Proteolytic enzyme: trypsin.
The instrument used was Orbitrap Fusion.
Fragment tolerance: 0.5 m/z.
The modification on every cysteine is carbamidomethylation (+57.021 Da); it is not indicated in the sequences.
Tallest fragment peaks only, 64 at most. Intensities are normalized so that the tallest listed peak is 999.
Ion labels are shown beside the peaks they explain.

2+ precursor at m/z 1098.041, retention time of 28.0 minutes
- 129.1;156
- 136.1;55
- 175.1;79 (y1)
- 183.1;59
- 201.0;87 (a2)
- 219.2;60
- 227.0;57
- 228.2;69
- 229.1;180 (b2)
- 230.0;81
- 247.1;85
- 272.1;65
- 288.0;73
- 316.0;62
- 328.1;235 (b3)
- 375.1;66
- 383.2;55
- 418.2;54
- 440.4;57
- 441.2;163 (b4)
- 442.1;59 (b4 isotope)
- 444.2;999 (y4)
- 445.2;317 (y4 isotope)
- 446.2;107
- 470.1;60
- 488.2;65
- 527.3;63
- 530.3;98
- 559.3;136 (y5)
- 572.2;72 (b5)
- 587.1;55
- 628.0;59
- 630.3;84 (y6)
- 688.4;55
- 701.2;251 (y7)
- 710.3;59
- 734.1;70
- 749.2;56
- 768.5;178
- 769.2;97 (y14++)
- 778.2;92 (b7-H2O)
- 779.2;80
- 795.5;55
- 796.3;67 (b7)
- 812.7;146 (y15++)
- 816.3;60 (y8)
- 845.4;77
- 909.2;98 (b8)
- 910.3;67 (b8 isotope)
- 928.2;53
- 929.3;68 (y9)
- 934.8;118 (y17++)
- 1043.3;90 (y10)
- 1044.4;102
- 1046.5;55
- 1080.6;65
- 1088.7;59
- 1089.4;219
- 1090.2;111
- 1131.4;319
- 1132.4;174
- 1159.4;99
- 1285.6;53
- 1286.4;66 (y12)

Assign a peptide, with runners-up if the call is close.
DLVLMSHLQDNIDAADPATR
P(correct): 0.99